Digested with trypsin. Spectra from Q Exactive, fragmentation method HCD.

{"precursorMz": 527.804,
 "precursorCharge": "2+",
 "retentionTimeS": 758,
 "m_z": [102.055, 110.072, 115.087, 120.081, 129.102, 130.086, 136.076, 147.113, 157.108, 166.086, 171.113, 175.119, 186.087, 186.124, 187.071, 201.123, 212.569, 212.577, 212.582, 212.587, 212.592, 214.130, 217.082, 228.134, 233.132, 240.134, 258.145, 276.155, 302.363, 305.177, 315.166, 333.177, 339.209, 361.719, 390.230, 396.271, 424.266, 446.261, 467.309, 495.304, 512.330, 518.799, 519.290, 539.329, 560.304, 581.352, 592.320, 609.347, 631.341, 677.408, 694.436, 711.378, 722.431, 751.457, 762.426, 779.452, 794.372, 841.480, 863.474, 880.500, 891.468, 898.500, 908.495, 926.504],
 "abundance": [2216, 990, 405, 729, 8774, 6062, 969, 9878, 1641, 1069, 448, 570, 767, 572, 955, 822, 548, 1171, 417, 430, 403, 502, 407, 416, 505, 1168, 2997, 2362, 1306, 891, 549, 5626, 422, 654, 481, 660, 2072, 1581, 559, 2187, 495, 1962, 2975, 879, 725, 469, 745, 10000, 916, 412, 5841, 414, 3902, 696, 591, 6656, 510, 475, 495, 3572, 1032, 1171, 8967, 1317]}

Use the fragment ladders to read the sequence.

The precursor appears at m/z 527.804 with charge 2+; its neutral mass is 1053.593 Da.

y ladder as read from the C-terminus, with water plus a proton (19.018) as the base:
y1 147.113: +128.095 = K
y2 276.155: +129.042 = E
y3 333.177: +57.022 = G
y4 446.261: +113.084 = L/I
y5 560.304: +114.043 = N
y6 631.341: +71.037 = A
y8 841.480: +210.139 = perhaps L/I + P (order unknown)
y9 898.500: +57.020 = G
Interval from the last y ion to the full peptide (MH+): 156.10 = R

Beginning at a proton (1.007), read the b ions from the N-terminus:
b2 214.130: +213.123 = perhaps G + R, or N + V (order unknown)
b4 424.266: +210.136 = perhaps L/I + P (order unknown)
b5 495.304: +71.038 = A
b6 609.347: +114.043 = N
b7 722.431: +113.084 = L/I
b8 779.452: +57.021 = G
b9 908.495: +129.043 = E
From the last b ion to the whole peptide (MH+, less water): 128.10 = K

The steps fix RG[210.136 Da]ANLGEK, where a mass stands for residues that they leave open. L stands for leucine or isoleucine, which have the same mass.

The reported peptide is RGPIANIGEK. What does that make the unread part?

210.136 = PI (calculated 210.137)
Calculated mass 1053.593 Da; observed 1053.593 Da.

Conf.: 99%
Peaks accounted for: 147.11 = y1, 276.16 = y2, 333.18 = y3, 446.26 = y4, 560.30 = y5, 631.34 = y6, 841.48 = y8, 898.50 = y9, 214.13 = b2, 424.27 = b4, 495.30 = b5, 609.35 = b6, 305.18 = b6^2, 722.43 = b7, 361.72 = b7^2, 779.45 = b8, 390.23 = b8^2, 908.50 = b9, 129.10 = y1-18, 130.09 = y1-17, 258.15 = y2-18, 315.17 = y3-18, 592.32 = b6-17, 762.43 = b8-17, 891.47 = b9-17, 396.27 = a4, 467.31 = a5, 581.35 = a6, 694.44 = a7, 751.46 = a8, 880.50 = a9, 518.80 = precursor-18^2, 519.29 = precursor-17^2, 171.11 = internal IG, 186.09 = internal AN, 187.07 = internal GE, 228.13 = internal NI, 102.06 = imm(E)